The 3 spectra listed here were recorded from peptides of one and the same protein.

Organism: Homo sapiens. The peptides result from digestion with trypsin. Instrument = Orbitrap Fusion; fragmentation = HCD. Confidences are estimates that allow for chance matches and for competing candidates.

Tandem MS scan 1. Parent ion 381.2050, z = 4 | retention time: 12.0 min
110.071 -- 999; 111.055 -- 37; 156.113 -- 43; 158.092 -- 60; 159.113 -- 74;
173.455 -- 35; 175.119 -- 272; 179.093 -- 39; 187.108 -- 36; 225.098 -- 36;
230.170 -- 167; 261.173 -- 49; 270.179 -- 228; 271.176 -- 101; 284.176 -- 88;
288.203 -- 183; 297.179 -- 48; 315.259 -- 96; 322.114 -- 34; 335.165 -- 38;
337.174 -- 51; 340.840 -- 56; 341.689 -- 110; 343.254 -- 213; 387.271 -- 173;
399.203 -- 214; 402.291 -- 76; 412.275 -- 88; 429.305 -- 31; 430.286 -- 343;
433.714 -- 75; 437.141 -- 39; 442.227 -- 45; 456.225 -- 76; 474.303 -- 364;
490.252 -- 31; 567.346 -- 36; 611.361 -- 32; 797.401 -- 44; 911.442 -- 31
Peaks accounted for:
y1 175.119
y2 288.203
y3 387.271
y4 474.303
y5 611.361
b1 343.254
b2 430.286
b3 567.346
b3++ 284.176
b4++ 341.689
b5 797.401
b5++ 399.203
b6 911.442
b6++ 456.225
y1-NH3 158.092
y2-NH3 271.176
y5-H2O++ 297.179
b2-H2O 412.275
a1 315.259
a2 402.291
int(SV-CO) 159.113
int(SV) 187.108
int(SH) 225.098
immonium H 110.071
tag ion 230.170
Proposed sequence: (+229.16)-LSHDDNHSVLR
Certainty: near certain

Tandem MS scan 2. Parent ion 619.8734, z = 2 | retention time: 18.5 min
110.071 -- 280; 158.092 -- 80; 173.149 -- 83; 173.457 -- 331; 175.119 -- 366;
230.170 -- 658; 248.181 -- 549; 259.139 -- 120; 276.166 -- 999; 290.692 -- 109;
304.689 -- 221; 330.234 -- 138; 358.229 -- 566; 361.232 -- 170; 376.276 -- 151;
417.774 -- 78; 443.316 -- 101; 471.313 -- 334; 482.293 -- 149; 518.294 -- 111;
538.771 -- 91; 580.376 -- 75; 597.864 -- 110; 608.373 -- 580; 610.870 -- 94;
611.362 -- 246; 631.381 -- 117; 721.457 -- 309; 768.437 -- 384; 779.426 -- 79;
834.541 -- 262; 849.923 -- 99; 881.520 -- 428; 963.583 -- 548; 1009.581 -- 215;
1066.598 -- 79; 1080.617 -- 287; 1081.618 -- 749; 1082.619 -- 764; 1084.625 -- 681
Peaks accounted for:
y1 175.119
y2 276.166
y4 518.294
y5 631.381
y6 768.437
y7 881.520
b1 358.229
b2 471.313
b3 608.373
b4 721.457
b4++ 361.232
b5 834.541
b5++ 417.774
b6 963.583
b6++ 482.293
y1-NH3 158.092
y2-NH3 259.139
a1 330.234
a2 443.316
a3 580.376
prec-H2O++ 610.870
prec-NH3++ 611.362
immonium H 110.071
tag ion 230.170
Proposed sequence: (+229.16)-QIHILETR
Certainty: near certain

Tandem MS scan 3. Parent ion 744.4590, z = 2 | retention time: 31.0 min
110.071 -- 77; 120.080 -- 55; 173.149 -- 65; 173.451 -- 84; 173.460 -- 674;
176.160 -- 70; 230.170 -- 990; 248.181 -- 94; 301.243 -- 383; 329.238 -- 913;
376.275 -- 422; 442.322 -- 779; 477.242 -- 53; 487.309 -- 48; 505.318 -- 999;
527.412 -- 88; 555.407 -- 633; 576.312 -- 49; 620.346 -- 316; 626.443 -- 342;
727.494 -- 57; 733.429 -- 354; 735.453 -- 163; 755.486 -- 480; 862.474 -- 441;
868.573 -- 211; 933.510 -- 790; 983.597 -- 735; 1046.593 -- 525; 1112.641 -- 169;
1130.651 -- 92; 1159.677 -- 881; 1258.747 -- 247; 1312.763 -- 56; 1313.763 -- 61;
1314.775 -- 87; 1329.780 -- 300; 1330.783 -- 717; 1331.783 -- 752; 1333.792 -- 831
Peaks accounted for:
y1 376.275
y2 505.318
y3 620.346
y4 733.429
y5 862.474
y6 933.510
y7 1046.593
y8 1159.677
b1 329.238
b2 442.322
b3 555.407
b4 626.443
b5 755.486
b6 868.573
b7 983.597
b8 1112.641
y2-H2O 487.309
a1 301.243
a3 527.412
a5 727.494
prec-H2O++ 735.453
tag ion 230.170
Proposed sequence: (+229.16)-VLLAELDEK(+229.16)
Certainty: near certain

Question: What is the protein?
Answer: Coiled-coil domain-containing protein 63 (CCDC63, Q8NA47).

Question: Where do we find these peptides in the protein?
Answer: VLLAELDEK (115-123), QIHILETR (153-160), LSHDDNHSVLR (370-380).

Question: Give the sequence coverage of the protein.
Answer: The protein has 563 residues and they cover 28 of them (5%).